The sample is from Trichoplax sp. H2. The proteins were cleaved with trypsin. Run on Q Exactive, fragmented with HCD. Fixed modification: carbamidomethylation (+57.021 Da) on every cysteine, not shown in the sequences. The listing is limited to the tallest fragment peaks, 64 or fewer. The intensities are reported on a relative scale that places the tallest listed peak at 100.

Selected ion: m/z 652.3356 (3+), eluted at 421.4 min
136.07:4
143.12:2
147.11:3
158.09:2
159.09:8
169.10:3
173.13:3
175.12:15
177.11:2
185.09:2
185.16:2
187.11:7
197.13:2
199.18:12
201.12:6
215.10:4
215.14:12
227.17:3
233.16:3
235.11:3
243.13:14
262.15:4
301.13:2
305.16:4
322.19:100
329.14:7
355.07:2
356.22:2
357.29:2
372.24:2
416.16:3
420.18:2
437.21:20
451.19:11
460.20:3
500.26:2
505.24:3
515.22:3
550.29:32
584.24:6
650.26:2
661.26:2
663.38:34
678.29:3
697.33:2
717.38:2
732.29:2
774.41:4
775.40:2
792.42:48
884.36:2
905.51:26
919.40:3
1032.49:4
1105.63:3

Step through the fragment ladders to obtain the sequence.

Precursor record: m/z 652.3356 | charge 3+ | neutral mass 1953.985 Da.

Start at 19.018 (water plus a proton) and follow the y series from the C-terminus:
y1 175.12: +156.10 = R
y2 322.19: +147.07 = F
y3 437.21: +115.02 = D
y4 550.29: +113.08 = L/I
y5 663.38: +113.09 = L/I
y6 792.42: +129.04 = E
y7 905.51: +113.09 = L/I
y9 1105.63: +200.12 = a gap consistent with L/I + S, or T + V
Step from the final y ion to the whole peptide (MH+): 849.36 = a gap (residues unknown)

From the N-terminus, the b series, with one proton (1.007) as its origin:
b2 215.10: +214.09 = a gap consistent with D + V
b3 329.14: +114.04 = N
b4 515.22: +186.08 = W
b5 678.29: +163.07 = Y

Across the two ladders, b 678.29 to the complement of y 1105.63: 172.08 = a gap consistent with A + T

Reading, N- to C-terminus: [gap 214.09]NWY[gap 172.08][gap 200.12]LELLDFR (unresolved stretches are given as masses). L stands for leucine or isoleucine, which have the same mass.

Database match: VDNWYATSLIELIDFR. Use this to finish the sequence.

Gap 214.09 -> VD (214.095)
Gap 172.08 -> AT (172.085)
Gap 200.12 -> SL (200.116)
Calculated mass 1953.984 Da; observed 1953.985 Da.

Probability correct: 99%
Annotation:
y1	175.12
y2	322.19
y3	437.21
y4	550.29
y5	663.38
y6	792.42
y7	905.51
y9	1105.63
b2	215.10
b3	329.14
b4	515.22
b5	678.29
y1-17	158.09
y2-17	305.16
y3-17	420.18
y6-18	774.41
b5-17	661.26
b6-17	732.29
a2	187.11
int. SL-28	173.13
int. LI-28	199.18
int. SL	201.12
int. IE-28	215.14
int. LI	227.17
int. YA	235.11
int. IE	243.13
int. NW	301.13
int. LIE	356.22
int. DNW	416.16
immonium Y	136.07
immonium W	159.09